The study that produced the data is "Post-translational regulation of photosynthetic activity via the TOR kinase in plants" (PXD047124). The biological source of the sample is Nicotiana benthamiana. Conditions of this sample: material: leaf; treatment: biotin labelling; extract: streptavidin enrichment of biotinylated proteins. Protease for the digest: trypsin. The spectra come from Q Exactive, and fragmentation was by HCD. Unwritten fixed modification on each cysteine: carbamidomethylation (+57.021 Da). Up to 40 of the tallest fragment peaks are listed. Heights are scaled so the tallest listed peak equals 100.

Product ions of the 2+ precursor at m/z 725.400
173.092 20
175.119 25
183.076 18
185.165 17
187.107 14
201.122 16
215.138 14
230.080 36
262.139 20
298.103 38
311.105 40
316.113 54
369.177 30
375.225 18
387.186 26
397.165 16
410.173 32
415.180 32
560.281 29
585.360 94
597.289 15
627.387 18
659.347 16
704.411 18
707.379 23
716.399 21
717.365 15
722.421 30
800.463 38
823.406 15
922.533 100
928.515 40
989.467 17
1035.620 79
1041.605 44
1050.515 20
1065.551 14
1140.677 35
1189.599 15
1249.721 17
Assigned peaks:
y2 262.139
y3 375.225
y5 585.360
y6 722.421
y8 922.533
y9 1035.620
y11 1249.721
b3 316.113
b4 415.180
y6-H2O 704.411
b2-H2O 183.076
b3-H2O 298.103
b6-H2O 597.289
a2 173.092
a4 387.186
p-H2O²⁺ 716.399
int IS 201.122
Peptide matches:
1. EADVISLHPILDK, confident
Calculated mass: 1448.7875 Da; Backbone bonds with an ion: 8 of 12; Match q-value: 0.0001; Precursor neutral mass: 1448.785 Da
Probably co-isolated: YM[+15.9949]VLQGEAGVVIR (2+, m/z 725.89): y1 175.119, b2 311.105, b3 410.173, y8 800.463, y9 928.515, y10 1041.605, y11 1140.677